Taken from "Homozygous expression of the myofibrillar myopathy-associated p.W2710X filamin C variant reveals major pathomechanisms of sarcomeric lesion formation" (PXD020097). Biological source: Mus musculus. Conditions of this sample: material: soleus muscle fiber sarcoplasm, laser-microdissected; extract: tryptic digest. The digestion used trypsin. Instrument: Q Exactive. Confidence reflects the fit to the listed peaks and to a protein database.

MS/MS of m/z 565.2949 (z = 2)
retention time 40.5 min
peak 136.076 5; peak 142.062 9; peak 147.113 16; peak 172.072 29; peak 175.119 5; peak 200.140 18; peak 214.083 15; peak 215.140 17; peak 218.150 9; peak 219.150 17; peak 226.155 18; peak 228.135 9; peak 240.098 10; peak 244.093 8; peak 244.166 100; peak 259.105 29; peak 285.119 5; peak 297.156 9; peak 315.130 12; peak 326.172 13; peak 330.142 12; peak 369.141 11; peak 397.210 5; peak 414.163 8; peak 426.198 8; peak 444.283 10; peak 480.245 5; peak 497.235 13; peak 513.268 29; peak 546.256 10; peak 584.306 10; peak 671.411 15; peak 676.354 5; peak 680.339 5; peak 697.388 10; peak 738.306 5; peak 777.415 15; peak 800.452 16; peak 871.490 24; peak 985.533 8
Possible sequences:
  [+57.0215]-SNAENISIPK (confidence 0.85)
Modified residues: carbamidomethylation on the N-terminus; Formula: C47H80N14O18; Calculated monoisotopic mass: 1128.5775 Da; Error: -2.0 ppm; Intensity explained: 45%; Backbone bonds with an ion: 7 of 9; Taxon: Mus musculus; Measured neutral mass: 1128.575 Da; Residues the ladder does not order: N5-I6, S7-I8
Assigned peaks:
| m/z | ion |
|---|---|
| 244.17 | y2 |
| 259.11 | b2 |
| 871.49 | y8 |
| 226.16 | y2-H2O |
| 800.45 | y7 |
| 147.11 | y1 |
| 671.41 | y6 |
| 315.13 | int. NAE |
| 330.14 | b3 |
| 444.28 | y4 |
| 985.53 | y9 |